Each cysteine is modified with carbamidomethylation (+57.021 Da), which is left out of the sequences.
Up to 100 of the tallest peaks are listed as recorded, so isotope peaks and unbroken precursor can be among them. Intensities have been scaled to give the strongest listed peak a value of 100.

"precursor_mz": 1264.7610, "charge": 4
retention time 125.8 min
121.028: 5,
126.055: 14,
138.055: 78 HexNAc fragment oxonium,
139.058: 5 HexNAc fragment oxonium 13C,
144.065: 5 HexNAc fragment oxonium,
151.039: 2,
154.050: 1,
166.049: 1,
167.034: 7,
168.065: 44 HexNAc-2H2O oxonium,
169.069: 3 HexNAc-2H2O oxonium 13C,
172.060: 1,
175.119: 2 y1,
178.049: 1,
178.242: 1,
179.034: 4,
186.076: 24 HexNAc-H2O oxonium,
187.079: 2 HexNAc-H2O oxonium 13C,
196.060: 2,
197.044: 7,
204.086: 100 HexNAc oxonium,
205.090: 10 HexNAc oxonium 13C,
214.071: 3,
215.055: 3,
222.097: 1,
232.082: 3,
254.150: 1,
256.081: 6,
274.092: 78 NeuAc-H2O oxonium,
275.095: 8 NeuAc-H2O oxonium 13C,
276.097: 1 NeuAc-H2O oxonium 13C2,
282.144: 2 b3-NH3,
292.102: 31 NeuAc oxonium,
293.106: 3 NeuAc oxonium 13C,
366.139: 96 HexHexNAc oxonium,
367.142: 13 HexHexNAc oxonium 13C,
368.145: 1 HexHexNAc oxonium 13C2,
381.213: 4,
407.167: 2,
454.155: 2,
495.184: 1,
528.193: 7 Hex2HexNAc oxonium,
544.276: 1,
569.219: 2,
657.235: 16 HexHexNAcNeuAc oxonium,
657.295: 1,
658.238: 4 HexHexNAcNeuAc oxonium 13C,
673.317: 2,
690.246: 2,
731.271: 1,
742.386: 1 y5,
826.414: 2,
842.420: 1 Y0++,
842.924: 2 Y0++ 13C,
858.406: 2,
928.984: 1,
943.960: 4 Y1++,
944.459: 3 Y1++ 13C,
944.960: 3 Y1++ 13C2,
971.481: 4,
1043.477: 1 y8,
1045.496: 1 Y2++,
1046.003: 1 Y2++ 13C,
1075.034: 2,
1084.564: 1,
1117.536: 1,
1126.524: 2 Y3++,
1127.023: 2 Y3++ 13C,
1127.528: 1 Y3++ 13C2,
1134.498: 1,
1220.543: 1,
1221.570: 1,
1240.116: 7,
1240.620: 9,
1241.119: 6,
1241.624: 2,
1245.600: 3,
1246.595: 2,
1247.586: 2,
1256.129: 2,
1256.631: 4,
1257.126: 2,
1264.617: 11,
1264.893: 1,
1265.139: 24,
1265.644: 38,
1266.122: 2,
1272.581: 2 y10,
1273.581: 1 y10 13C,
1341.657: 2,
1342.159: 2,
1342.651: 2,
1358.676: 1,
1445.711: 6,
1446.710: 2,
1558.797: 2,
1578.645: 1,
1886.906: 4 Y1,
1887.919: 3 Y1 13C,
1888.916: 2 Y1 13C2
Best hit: LANLTQGEDQYYLR, glycosylated (about 3372 Da of glycan, composition uncertain), probability 0.90
Observed mass: 5055.015 Da

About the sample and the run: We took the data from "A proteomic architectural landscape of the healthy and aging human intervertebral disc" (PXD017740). Sample from Homo sapiens. The sample: material: intervertebral disc; extract: 4M guanidine hydrochloride extract, tryptic peptides; fraction: high pH reversed-phase fraction 2. Protease: trypsin. Tandem mass spectra were obtained on Orbitrap Fusion Lumos by means of HCD fragmentation.